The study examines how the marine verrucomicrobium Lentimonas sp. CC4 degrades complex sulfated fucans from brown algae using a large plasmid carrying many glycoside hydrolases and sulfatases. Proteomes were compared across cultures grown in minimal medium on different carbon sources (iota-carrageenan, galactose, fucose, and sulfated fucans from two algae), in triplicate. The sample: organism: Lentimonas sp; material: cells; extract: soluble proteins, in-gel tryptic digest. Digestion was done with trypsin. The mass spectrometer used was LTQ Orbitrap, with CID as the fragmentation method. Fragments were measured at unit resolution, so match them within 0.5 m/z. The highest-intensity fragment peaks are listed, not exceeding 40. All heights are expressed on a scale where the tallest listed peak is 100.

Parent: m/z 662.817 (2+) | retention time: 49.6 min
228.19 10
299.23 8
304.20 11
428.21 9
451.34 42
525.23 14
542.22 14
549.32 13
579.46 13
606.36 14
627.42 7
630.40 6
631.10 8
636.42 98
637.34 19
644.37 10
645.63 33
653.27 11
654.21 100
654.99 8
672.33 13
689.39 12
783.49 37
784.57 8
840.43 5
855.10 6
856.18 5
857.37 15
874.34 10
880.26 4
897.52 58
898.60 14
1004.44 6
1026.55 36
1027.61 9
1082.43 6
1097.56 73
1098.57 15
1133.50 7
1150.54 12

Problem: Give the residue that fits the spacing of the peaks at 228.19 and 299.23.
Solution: Observed difference: 71.04. Matching residue: alanine (A). Residue mass: 71.04.

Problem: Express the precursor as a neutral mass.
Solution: 1323.619 Da [(m/z − 1.00728) × 2].

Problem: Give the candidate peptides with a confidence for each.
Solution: INAENFGQFER
Probability correct: 0.99
Not ruled out: none found

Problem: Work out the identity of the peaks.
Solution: b2 = 228.19, b3 = 299.23, y2 = 304.20, b4 = 428.21, y3 = 451.34, b5-NH3 = 525.23, b5 = 542.22, y9^2 = 549.32, y4 = 579.46, y10^2 = 606.36, y5 = 636.42, y5+i = 637.34, precursor-H2O^2 = 654.21, b6-NH3 = 672.33, b6 = 689.39, y6 = 783.49, y6+i = 784.57, b8-NH3 = 857.37, b8 = 874.34, y7 = 897.52, y7+i = 898.60, b9-NH3 = 1004.44, y8 = 1026.55, y8+i = 1027.61, y9 = 1097.56, y9+i = 1098.57, b10-NH3 = 1133.50, b10 = 1150.54

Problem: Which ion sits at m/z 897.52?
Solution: Ion: y7. m/z: 897.52. Corresponds to the last 7 residues (NFGQFER), charge 1+.

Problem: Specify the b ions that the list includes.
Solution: b2, b3, b4, b5, b6, b8 and b10.

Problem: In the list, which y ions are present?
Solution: y2, y3, y4, y5, y6, y7, y8, y9 and y10.

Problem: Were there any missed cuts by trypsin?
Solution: Zero.